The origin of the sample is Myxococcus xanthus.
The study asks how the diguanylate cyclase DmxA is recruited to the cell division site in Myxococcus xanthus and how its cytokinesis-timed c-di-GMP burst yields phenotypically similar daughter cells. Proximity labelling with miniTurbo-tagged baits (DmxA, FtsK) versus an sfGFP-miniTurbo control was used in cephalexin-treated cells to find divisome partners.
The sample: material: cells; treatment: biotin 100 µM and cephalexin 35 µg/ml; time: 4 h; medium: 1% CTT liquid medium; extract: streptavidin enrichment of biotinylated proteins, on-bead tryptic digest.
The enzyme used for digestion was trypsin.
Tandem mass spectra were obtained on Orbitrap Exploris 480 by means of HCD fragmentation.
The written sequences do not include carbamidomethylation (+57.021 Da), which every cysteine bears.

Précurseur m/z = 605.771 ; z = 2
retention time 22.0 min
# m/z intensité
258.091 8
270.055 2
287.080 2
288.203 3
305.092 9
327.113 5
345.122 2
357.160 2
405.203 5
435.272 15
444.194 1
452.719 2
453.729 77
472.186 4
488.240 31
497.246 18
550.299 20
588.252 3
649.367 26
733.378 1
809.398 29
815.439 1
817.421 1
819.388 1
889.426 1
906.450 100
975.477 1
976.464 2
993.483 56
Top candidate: GCSPCVDFLR, very high
Modifications: only the fixed ones
Theoretical neutral mass: 1209.5271 Da
Share of listed intensity explained: 97%
Labelled peaks: {"y7": 906.450, "y7++": 453.729, "y8": 993.483, "y8-H2O++": 488.240, "y6": 809.398, "y5": 649.367, "y4": 550.299, "y8++": 497.246, "y3": 435.272, "b3": 305.092, "int. PC": 258.091, "y6++": 405.203, "int. CSP-H2O": 327.113, "int. PCVD": 472.186, "y2": 288.203, "y8-NH3": 976.464, "int. PCV": 357.160, "int. CSP": 345.122, "b3-H2O": 287.080, "y7-NH3": 889.426, "int. SPCV": 444.194, "y8-H2O": 975.477}